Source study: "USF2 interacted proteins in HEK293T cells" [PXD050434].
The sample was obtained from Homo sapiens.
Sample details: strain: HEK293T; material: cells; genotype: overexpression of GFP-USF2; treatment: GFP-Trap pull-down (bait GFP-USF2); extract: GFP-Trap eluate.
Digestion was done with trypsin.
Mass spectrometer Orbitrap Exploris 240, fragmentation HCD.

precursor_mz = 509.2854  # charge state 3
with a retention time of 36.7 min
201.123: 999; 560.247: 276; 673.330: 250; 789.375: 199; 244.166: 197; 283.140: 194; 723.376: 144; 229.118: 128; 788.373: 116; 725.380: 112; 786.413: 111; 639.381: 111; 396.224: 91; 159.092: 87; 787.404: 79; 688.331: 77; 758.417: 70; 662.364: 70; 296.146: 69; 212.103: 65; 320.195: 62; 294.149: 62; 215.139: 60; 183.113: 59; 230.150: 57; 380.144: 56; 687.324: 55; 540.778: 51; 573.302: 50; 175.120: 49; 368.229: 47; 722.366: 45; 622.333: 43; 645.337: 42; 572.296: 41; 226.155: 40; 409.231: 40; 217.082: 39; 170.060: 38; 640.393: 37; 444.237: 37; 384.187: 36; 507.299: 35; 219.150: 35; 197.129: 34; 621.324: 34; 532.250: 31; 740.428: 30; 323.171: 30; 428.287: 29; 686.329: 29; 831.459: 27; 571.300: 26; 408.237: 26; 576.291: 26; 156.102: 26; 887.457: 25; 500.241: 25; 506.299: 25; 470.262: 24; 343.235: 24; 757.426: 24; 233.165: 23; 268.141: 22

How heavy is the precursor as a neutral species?
The calculation (m/z − 1.00728) × 3 returns 1524.834 Da.

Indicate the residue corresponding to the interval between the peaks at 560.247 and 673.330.
The spacing comes out at 113.083. That corresponds to leucine or isoleucine (L/I), residue mass 113.084.

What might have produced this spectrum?
(pyro)-QRYEILTPNAIPK
Confidence in the match: firm

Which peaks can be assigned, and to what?
y2-18 226.155
y2 244.166
b2 268.141
PNA internal 283.140
y6^2 320.195
TPNA internal 384.187
PNAI internal 396.224
y4 428.287
b7^2 444.237
a4 532.250
b9-18^2 540.778
b4 560.247
b10-18^2 576.291
y6 639.381
a5 645.337
b5 673.330
y7 740.428
a6 758.417
b6 786.413
b7 887.457

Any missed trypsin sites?
The sequence shows 1: after R2.

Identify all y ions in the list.
y2, y4, y6 and y7.